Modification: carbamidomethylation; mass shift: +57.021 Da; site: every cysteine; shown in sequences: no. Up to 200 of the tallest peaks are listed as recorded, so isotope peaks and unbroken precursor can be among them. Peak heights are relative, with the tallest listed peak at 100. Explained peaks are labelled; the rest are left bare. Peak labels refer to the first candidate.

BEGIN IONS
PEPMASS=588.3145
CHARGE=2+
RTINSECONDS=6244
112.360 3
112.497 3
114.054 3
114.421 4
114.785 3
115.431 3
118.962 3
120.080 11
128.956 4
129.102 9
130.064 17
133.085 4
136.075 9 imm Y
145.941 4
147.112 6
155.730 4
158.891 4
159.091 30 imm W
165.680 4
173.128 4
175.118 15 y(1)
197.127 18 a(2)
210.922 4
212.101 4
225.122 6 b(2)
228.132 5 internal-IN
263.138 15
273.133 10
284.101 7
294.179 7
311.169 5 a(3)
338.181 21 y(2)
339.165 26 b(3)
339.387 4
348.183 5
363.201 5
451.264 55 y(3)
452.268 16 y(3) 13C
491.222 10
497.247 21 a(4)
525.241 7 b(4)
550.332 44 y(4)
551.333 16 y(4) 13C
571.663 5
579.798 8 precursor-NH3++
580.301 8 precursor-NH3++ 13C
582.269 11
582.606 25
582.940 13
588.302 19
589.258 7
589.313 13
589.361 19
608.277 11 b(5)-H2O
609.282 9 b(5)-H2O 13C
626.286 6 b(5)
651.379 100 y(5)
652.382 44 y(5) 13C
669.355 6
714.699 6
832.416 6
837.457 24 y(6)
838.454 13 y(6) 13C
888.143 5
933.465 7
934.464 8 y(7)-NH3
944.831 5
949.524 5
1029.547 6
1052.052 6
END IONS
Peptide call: [Gln->pyro-Glu]-QINWTVLYR, near certain
PTMs: cyclisation to pyroglutamate on the N-terminus | Formula: C56H82N14O14 | Precursor error: +0.8 ppm | Intensity explained: 62% | Backbone bonds with an ion: 7 of 8 | Taxon: Homo sapiens | Order not shown by the fragments: Q1-I2

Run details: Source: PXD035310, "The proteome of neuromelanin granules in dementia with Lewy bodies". Sample origin: Homo sapiens. Digestion: trypsin. Recorded with HCD fragmentation (instrument: Orbitrap Fusion Lumos).